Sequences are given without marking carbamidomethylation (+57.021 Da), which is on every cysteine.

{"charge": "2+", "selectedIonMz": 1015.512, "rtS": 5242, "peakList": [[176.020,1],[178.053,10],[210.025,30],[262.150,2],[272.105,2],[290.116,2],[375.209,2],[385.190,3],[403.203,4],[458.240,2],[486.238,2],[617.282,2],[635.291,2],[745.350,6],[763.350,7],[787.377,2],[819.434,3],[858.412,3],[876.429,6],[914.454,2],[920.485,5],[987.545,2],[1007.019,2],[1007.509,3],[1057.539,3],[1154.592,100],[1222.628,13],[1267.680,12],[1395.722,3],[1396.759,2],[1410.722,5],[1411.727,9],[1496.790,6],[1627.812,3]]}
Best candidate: MASLMTQIPHTSAAQTVSR
Confidence: 0.99
Formula: C84H144N26O28S2; Calculated mass: 2029.0085 Da; Matched intensity: 68%; Bonds covered: 10 of 18; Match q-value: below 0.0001; Protein match: 3-ketoacyl-CoA thiolase (fadA, Q9HZJ3); Residues: 75-93; Organism: Pseudomonas aeruginosa; Observed mass: 2029.009 Da
Annotated peaks: 262.150 y2, 272.105 b3-H2O, 290.116 b3, 375.209 a4, 385.190 b4-H2O, 403.203 b4, 617.282 b6-H2O, 635.291 b6, 745.350 b7-H2O, 763.350 b7, 819.434 y8, 858.412 b8-H2O, 876.429 b8, 920.485 y9, 1057.539 y10, 1154.592 y11, 1267.680 y12, 1395.722 y13, 1496.790 y14, 1627.812 y15

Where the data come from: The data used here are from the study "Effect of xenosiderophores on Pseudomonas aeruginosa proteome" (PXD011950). Species of origin: Pseudomonas aeruginosa PAO1. Conditions of this sample: strain: PAO1; material: cell lysate; medium: iron-starvation medium. Proteins were cut into peptides with trypsin. Measured on Q Exactive.